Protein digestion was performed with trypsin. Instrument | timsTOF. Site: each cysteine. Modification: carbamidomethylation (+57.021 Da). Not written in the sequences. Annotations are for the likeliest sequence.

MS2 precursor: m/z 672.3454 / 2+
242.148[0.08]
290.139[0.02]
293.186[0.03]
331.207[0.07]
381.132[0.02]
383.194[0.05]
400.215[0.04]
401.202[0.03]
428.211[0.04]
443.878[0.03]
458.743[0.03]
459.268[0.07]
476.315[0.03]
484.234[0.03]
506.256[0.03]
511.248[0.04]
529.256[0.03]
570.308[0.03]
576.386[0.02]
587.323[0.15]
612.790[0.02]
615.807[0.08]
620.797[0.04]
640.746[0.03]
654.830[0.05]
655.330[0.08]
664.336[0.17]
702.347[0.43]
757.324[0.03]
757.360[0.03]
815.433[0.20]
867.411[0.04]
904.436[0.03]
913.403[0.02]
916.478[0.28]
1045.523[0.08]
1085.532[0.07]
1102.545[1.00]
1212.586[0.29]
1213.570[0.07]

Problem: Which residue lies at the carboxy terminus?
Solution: R, arginine.

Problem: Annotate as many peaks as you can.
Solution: y3 = 331.207; y4 = 459.268; y5 = 587.323; y6 = 702.347; y7 = 815.433; y8 = 916.478; y8^2+ = 458.743; y9 = 1045.523; y10 = 1102.545; y11^2+ = 615.807; b2 = 242.148; b4 = 428.211; b5 = 529.256; b7 = 757.360; y10-17 = 1085.532; y11-18 = 1212.586; y11-17 = 1213.570; b5-18 = 511.248; b8-18 = 867.411; a4 = 400.215; GETL internal = 401.202

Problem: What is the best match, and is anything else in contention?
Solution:
- LQGETLDQQVGR: 99%

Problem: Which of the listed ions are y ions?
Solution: y3, y4, y5, y6, y7, y8, y9, y10 and y11.

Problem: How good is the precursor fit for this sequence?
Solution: Calculation gives m/z 672.3493, hence an error of -5.8 ppm.